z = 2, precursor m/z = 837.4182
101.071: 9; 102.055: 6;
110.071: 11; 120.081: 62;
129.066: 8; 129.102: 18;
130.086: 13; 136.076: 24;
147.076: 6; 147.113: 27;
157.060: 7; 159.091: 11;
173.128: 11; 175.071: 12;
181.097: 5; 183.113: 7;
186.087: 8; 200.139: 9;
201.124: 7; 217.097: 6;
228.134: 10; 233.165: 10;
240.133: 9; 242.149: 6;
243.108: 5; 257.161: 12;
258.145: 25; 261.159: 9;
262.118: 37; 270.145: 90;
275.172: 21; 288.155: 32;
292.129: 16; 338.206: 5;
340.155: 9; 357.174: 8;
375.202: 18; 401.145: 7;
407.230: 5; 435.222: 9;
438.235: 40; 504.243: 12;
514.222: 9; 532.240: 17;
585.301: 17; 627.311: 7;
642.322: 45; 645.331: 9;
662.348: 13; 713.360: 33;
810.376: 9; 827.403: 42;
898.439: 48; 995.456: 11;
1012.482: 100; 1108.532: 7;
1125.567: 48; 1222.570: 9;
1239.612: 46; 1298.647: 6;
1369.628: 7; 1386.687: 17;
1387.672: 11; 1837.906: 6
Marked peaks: {"Q immonium": 101.071, "F immonium": 120.081, "AG internal": 129.066, "y1-18": 129.102, "y1-17": 130.086, "Y immonium": 136.076, "a2": 147.076, "y1": 147.113, "b2-18": 157.060, "SI-28 internal": 173.128, "b2": 175.071, "SI-18 internal": 183.113, "NA internal": 186.087, "NL-28 internal": 200.139, "SI internal": 201.124, "NL internal": 228.134, "IF-28 internal": 233.165, "NAG internal": 243.108, "y2-18": 257.161, "y2-17": 258.145, "IF internal": 261.159, "FN internal": 262.118, "b3-18": 270.145, "y2": 275.172, "b3": 288.155, "YQ internal": 292.129, "IFN internal": 375.202, "a4": 407.230, "b4": 435.222, "y3": 438.235, "b5-17": 532.240, "y4": 585.301, "y5": 642.322, "b6-17": 645.331, "b6": 662.348, "y6": 713.360, "y7-17": 810.376, "y7": 827.403, "y8": 898.439, "y9-17": 995.456, "y9": 1012.482, "y10-17": 1108.532, "y10": 1125.567, "y11-17": 1222.570, "y11": 1239.612, "y12": 1386.687}
Interpretation: SSIFNLNANAGFYQK
Confidence: 99%
Alternatives: -
Molecular formula: C76H112N20O23 | Monoisotopic mass: 1672.8209 Da | Mass error: +0.6 ppm | Share of listed intensity explained: 88% | Cleavages seen: 13 of 14 | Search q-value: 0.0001 | Order not shown by the fragments: none

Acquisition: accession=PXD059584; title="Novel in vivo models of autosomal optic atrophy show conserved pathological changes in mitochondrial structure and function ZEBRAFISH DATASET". The sample originates from Danio rerio. Experimental condition: material: larval heads. Protease: trypsin. The measurements were made on Q Exactive. Processing: isotope clusters collapsed and converted to charge 1; other peaks left as measured.